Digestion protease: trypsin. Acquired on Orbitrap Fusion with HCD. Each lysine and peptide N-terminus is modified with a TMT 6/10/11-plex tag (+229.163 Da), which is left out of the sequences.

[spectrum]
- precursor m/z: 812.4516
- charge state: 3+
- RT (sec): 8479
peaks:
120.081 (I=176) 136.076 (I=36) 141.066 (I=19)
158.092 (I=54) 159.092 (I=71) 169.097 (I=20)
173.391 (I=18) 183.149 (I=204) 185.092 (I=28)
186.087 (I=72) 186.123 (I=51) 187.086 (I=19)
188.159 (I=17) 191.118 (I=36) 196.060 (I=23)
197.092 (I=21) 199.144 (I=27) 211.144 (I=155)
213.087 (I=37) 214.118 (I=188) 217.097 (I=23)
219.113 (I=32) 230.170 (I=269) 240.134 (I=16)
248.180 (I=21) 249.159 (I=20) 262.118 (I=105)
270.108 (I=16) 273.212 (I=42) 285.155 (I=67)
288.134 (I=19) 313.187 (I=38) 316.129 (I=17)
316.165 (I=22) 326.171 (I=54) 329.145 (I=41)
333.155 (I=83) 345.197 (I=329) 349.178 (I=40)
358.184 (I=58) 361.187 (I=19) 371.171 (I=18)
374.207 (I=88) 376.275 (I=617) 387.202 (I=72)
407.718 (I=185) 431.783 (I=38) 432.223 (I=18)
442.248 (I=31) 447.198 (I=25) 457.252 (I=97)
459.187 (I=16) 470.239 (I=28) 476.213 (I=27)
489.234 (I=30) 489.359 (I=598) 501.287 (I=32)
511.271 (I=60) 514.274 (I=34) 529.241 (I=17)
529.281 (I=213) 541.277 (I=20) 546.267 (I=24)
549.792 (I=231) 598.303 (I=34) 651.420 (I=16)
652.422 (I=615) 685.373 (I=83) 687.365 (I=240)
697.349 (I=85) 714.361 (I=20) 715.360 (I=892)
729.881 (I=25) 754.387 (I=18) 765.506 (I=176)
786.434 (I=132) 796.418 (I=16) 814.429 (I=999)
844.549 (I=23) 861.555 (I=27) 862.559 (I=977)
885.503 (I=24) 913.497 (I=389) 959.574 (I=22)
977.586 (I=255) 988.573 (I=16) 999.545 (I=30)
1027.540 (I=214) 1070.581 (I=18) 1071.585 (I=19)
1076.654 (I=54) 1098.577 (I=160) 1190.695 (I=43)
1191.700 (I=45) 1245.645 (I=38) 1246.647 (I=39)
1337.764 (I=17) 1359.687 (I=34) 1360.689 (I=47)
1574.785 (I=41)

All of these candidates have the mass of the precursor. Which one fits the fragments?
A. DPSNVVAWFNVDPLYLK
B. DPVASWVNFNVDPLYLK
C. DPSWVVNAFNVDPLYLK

It's C: DPSWVVNAFNVDPLYLK. Matched b and y ions stand at 16 for A, 15 for B and 20 for C.

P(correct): 0.99
Ion assignments: {"imm F": 120.081, "imm Y": 136.076, "int(NA-CO)": 158.092, "imm W": 159.092, "int(PL-CO)": 183.149, "int(PS)": 185.092, "int(NA)": 186.087, "int(VN-CO)": 186.123, "int(AF-CO)": 191.118, "int(VV)": 199.144, "int(PL)": 211.144, "int(DP)": 213.087, "int(VN)": 214.118, "int(AF)": 219.113, "cleaved tag": 230.170, "int(FN)": 262.118, "int(VNA)": 285.155, "int(VVN)": 313.187, "int(DPL)": 326.171, "int(NVD)": 329.145, "int(NAF)": 333.155, "b1": 345.197, "int(FNV)": 361.187, "int(PSW)": 371.171, "int(PLY)": 374.207, "y1": 376.275, "y5++": 431.783, "int(VNAF)": 432.223, "b2": 442.248, "int(NAFN)": 447.198, "int(PSWV)": 470.239, "int(FNVD)": 476.213, "int(DPLY)": 489.234, "y2": 489.359, "a3": 501.287, "b3-H2O": 511.271, "b3": 529.281, "y3": 652.422, "a4": 687.365, "b4-H2O": 697.349, "b4": 715.360, "y4": 765.506, "a5": 786.434, "b5-H2O": 796.418, "b5": 814.429, "y5": 862.559, "a6": 885.503, "b6": 913.497, "y6-H2O": 959.574, "y6": 977.586, "a7": 999.545, "b7": 1027.540, "a8": 1070.581, "a8 isotope": 1071.585, "y7": 1076.654, "b8": 1098.577, "y8": 1190.695, "y8 isotope": 1191.700, "b9": 1245.645, "b9 isotope": 1246.647, "y9": 1337.764, "b10": 1359.687, "b10 isotope": 1360.689}